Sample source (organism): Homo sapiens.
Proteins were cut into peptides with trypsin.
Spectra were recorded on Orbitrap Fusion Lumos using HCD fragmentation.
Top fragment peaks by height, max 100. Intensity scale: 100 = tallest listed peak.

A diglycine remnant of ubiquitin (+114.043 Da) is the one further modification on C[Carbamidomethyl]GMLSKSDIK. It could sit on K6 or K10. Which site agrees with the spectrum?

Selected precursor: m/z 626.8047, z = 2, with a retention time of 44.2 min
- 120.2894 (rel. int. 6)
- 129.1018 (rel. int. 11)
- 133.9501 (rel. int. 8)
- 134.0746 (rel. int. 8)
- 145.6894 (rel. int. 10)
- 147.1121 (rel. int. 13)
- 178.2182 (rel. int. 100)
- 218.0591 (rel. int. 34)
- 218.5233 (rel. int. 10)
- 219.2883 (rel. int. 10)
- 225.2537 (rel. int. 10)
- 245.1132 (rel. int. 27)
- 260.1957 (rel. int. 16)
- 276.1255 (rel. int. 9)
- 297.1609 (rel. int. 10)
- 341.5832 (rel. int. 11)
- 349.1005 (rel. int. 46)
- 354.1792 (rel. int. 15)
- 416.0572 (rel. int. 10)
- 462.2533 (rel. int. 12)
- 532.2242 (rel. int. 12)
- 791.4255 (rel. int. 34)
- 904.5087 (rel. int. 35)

Localized to K6: C[Carbamidomethyl]GMLSK[GG]SDIK. The modification must be on K6, not on K10, to fit y1 at 147.1121, y2 at 260.1957 and y4 at 462.2533.

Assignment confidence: 99%
Assigned peaks: 129.1018 y1-H2O, 147.1121 y1, 218.0591 b2, 260.1957 y2, 349.1005 b3, 462.2533 y4, 791.4255 y6, 904.5087 y7